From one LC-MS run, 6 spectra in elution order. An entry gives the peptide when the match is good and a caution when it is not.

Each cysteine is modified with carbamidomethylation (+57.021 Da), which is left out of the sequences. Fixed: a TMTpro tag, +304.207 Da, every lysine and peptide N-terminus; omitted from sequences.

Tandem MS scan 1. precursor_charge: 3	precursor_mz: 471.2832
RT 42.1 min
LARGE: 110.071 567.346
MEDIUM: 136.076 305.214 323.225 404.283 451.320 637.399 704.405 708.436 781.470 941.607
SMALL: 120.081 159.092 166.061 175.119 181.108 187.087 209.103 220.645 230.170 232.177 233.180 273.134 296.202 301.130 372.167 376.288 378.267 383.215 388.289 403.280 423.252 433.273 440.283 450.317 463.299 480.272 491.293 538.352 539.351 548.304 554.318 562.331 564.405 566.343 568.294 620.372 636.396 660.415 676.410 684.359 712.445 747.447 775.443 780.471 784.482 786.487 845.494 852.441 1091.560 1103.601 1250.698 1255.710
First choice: no peptide assigned
Measured neutral mass: 1410.828 Da

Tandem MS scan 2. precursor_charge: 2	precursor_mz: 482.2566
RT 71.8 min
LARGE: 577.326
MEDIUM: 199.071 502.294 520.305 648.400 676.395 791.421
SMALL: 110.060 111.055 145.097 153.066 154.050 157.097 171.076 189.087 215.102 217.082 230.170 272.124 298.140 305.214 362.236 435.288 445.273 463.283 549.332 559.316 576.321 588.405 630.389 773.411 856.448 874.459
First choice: unknown
Measured neutral mass: 962.499 Da

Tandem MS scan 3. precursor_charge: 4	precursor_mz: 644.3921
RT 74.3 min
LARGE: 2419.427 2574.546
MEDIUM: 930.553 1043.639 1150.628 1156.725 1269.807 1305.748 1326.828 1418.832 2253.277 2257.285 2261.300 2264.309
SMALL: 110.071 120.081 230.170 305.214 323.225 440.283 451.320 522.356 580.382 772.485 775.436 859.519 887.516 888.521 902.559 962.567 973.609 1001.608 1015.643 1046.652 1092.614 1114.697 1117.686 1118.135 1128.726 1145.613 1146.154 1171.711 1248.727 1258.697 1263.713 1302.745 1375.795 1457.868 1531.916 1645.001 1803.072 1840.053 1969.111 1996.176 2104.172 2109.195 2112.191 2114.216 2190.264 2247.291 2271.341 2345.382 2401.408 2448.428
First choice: none found
Measured neutral mass: 2573.539 Da

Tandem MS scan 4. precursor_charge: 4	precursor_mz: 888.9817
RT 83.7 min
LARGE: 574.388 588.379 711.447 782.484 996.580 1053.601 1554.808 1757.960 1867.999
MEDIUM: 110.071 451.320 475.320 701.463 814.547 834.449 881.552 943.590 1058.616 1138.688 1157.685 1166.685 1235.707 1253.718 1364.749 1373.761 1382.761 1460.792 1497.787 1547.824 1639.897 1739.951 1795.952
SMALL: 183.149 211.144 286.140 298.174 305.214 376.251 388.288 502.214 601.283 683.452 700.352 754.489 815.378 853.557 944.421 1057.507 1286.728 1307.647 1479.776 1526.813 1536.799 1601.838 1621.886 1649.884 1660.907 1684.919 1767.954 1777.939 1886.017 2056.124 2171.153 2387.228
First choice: no confident match
Measured neutral mass: 3551.898 Da

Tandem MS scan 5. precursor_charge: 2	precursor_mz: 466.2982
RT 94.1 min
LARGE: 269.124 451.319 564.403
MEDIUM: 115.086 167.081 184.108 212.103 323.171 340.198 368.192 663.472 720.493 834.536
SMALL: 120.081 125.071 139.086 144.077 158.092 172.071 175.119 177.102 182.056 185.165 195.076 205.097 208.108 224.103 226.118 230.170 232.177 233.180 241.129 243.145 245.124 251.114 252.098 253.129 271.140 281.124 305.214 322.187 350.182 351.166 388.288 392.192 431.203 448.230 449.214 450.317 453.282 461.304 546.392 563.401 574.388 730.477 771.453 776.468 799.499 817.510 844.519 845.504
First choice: no peptide assigned
Measured neutral mass: 930.582 Da

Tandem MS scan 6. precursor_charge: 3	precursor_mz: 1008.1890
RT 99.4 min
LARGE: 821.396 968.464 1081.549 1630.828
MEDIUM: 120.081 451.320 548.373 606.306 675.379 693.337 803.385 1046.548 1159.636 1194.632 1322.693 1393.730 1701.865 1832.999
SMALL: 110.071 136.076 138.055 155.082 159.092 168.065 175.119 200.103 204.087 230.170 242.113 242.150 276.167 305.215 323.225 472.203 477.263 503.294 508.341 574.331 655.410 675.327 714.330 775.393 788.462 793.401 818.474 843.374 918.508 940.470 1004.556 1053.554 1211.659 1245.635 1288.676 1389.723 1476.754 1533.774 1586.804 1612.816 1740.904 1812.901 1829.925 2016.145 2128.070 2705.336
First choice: no peptide assigned
Measured neutral mass: 3021.545 Da

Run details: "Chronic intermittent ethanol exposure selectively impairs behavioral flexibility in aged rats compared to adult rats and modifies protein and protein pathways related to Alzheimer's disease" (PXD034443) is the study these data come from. Origin (species): Rattus norvegicus. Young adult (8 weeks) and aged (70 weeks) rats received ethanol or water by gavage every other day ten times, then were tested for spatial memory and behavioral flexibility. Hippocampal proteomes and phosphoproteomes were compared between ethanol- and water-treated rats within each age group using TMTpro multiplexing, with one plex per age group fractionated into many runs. Conditions of this sample: material: hippocampus; time: young adult (8 weeks old at start); tmt mix: ethanol gavage and water gavage rats; fraction: 18. The peptides result from digestion with trypsin. Spectra were acquired on Q Exactive HF.